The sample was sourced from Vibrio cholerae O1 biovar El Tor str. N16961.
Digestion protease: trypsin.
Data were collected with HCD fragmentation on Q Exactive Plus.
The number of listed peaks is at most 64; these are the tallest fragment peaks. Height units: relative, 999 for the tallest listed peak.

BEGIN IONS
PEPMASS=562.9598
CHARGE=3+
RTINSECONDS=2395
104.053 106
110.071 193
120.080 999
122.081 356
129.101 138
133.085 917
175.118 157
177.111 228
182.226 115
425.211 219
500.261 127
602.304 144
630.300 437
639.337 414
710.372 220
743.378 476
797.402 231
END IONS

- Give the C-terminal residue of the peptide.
  Arginine, R.

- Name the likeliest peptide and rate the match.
  DRLNMLFSATLSYR
Est. probability: 99%

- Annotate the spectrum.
  immonium M (104.053) | immonium F (120.080) | y1+ (175.118) | y3+ (425.211) | a5+ (602.304) | b5+ (630.300) | y5+ (639.337) | y6+ (710.372) | b6+ (743.378) | y7+ (797.402)